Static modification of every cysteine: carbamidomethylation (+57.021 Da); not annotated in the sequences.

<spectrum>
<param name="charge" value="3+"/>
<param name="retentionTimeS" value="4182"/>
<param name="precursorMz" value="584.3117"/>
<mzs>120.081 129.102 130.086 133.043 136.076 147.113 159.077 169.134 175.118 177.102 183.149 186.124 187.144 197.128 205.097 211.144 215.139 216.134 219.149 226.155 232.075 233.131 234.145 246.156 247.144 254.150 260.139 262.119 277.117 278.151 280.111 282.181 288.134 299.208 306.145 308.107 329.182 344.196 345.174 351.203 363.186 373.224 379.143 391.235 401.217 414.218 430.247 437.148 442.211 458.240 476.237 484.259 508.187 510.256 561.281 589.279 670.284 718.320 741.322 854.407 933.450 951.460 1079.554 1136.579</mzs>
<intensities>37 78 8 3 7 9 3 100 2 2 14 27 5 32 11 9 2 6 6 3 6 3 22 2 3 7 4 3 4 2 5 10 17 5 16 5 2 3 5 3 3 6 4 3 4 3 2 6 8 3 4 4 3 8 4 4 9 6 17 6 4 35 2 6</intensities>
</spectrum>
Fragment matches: y_1 (147.113) | y_2 (234.145) | y_3 (363.186) | y_4 (510.256) | y_5 (670.284) | y_6 (741.322) | y_7 (854.407) | y_8 (951.460) | y_8²⁺ (476.237) | y_9 (1079.554) | y_10 (1136.579) | b_2 (197.128) | b_3 (344.196) | b_4 (401.217) | y_1-H2O (129.102) | y_1-NH3 (130.086) | y_2-H2O (216.134) | y_3-H2O (345.174) | y_8-H2O (933.450) | b_5-H2O (484.259) | a_2 (169.134) | a_4 (373.224) | int. GT (159.077) | int. FG-CO (177.102) | int. PL-CO (183.149) | int. GK (186.124) | int. TL-CO (187.144) | int. FG (205.097) | int. PL (211.144) | int. TL (215.139) | int. VF-CO (219.149) | int. KP (226.155) | int. AC (232.075) | int. VF (247.144) | int. FE (277.117) | int. CF-CO (280.111) | int. PLA (282.181) | int. FGT-H2O (288.134) | int. LGK (299.208) | int. FGT (306.145) | int. CF (308.107) | int. GTLG (329.182) | int. ACF (379.143) | int. CFE (437.148) | int. PLAC (442.211) | int. ACFE (508.187) | int. PLACF (589.279) | int. PLACFE (718.320) | F immonium (120.081) | C(cam) immonium (133.043)
Candidate: PVFGTLGKPLACFESK
Estimated probability: 99%
Modified residues: only the fixed ones
Monoisotopic mass: 1749.9124 Da
Share of listed intensity explained: 92%
Cleavages seen: 13 of 15
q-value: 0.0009
Taxon: Treponema denticola
Measured neutral mass: 1749.913 Da

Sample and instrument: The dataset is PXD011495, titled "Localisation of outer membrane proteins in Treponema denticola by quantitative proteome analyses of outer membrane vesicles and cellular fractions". The sample material stems from Treponema denticola ATCC 35405. Conditions of this sample: strain: ATCC 35405. The protease here was trypsin. The spectra were recorded on Q Exactive.